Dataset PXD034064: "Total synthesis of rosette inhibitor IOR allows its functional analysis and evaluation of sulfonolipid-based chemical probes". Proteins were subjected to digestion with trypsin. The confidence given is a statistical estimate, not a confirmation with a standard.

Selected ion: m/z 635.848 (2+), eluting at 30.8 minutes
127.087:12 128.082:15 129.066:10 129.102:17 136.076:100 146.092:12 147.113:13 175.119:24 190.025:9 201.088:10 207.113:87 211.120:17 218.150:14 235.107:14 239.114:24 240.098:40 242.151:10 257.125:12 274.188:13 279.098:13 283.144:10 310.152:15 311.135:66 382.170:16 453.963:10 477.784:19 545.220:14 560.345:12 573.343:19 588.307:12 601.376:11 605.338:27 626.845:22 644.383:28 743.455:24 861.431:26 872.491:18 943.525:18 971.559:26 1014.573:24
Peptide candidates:
  QQAAEVAQK(+43.01)VR (90%)
Theoretical neutral mass: 1269.6789 Da
Cleavages seen: 8 of 10
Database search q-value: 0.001
Source protein: Dynein heavy chain, cytoplasmic (PTSG_06350, F2UCN3)
Position in protein: 3705-3715
Precursor neutral mass: 1269.681 Da
Order taken from the database: Q8-K9
Peak annotations:
175.119: y1
274.188: y2
573.343: y4
644.383: y5
743.455: y6
872.491: y7
943.525: y8
1014.573: y9
257.125: b2
239.114: b2-H2O
240.098: b2-NH3
310.152: b3-H2O
311.135: b3-NH3
382.170: b4-NH3
626.845: precursor-H2O²⁺
201.088: int. AE